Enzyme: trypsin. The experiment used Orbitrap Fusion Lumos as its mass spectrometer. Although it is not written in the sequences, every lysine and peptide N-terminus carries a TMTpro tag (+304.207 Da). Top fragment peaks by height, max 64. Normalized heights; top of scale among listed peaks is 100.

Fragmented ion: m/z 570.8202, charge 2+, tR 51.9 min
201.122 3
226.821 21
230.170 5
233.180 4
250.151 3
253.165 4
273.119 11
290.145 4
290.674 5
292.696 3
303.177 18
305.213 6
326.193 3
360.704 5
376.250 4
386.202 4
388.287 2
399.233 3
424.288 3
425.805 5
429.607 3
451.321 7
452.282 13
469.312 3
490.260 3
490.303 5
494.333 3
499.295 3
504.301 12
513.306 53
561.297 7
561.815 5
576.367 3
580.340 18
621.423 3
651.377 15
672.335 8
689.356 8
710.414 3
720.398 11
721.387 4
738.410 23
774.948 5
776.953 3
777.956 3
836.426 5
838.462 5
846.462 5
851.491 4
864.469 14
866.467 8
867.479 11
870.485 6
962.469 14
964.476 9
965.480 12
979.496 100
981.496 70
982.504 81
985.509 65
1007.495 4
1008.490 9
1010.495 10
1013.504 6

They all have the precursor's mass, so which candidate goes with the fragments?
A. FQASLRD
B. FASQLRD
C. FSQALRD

Answer: A
b and y ions matched: 10 for A, 6 for B and 6 for C.

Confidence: very high, 99%
Fragment matches:
  738.410 b4
  580.340 b2
  651.377 b3
  452.282 b1
  504.301 b6++
  273.119 y2-NH3
  720.398 b4-H2O
  689.356 y6
  672.335 y6-NH3
  561.297 y5
  305.213 tag ion
  561.815 prec-H2O++
  851.491 b5
  721.387 b4-NH3
  386.202 y3-NH3
  290.145 y2
  490.260 y4
  424.288 a1
  710.414 a4